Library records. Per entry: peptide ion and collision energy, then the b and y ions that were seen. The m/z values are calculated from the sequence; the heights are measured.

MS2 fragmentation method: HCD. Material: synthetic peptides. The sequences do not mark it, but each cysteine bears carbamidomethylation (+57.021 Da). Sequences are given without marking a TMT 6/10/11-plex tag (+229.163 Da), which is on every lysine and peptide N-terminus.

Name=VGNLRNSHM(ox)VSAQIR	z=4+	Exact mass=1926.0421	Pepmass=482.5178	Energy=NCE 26
#,m/z,Rel. Int. %,Ion
1,175.119,5,y1
2,288.203,3,y2
3,337.203,1,y6^2
4,369.879,39,b8^3
5,385.248,1,b5^2
6,410.721,11,y7^2
7,416.262,8,y3
8,418.891,92,b9^3
9,442.269,2,b6^2
10,451.913,24,b10^3
11,479.250,5,y8^2
12,480.924,13,b11^3
13,485.785,12,b7^2
14,487.299,24,y4
15,500.303,2,b3
16,504.603,2,b12^3
17,547.289,3,b13^3
18,554.315,100,b8^2
19,574.331,89,y5
20,579.788,1,y10^2
21,627.832,11,b9^2
22,673.399,40,y6
23,677.367,1,b10^2
24,820.435,6,y7

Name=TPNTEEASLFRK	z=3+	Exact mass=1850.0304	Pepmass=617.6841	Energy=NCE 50
#,m/z,Rel. Int. %,Ion
1,331.218,100,b1
2,376.276,81,y1
3,396.768,1,y4^2
4,440.284,1,y5^2
5,475.803,7,y6^2
6,532.377,4,y2
7,540.324,2,y7^2
8,542.314,42,b3
9,643.361,22,b4
10,655.369,2,y9^2
11,679.445,4,y3
12,760.917,2,y11^2
13,772.404,23,b5
14,879.561,4,y5
15,901.446,13,b6
16,950.598,7,y6
17,972.484,6,b7
18,1059.516,3,b8
19,1079.641,5,y7
20,1208.684,4,y8
21,1309.731,3,y9
22,1319.668,2,b10
23,1423.774,3,y10
24,1520.827,1,y11

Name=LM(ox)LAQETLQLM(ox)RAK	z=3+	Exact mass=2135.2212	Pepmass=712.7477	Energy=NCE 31
#,m/z,Rel. Int. %,Ion
1,343.254,100,b1
2,376.276,100,y1
3,447.313,50,y2
4,603.374,100,b3

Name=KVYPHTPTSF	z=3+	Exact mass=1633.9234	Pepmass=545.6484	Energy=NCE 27
#,m/z,Rel. Int. %,Ion
1,166.086,8,y1
2,253.118,10,y2
3,294.218,1,b1^2
4,343.752,2,b2^2
5,354.166,3,y3
6,425.284,16,b3^2
7,451.219,50,y4
8,473.810,5,b4^2
9,542.339,74,b5^2
10,552.266,10,y5
11,592.863,100,b6^2
12,686.497,1,b2
13,691.913,6,b8^2
14,735.429,2,b9^2
15,849.560,4,b3

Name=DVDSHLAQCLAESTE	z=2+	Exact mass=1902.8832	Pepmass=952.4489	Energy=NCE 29
#,m/z,Rel. Int. %,Ion
1,148.060,3,y1
2,249.108,6,y2
3,336.140,4,y3
4,345.197,6,b1
5,444.266,3,b2
6,465.183,3,y4
7,484.256,31,b7^2
8,536.220,3,y5
9,548.285,57,b8^2
10,559.292,29,b3
11,628.301,100,b9^2
12,646.325,10,b4
13,649.304,2,y6
14,673.306,3,y12^2
15,684.843,58,b10^2
16,720.361,78,b11^2
17,783.383,32,b5
18,784.882,70,b12^2
19,809.335,3,y7
20,828.398,20,b13^2
21,878.922,3,b14^2
22,896.468,33,b6
23,937.393,2,y8
24,967.505,26,b7
25,1008.430,1,y9
26,1095.563,14,b8
27,1255.594,4,b9
28,1345.605,2,y12
29,1368.678,3,b10
30,1439.715,2,b11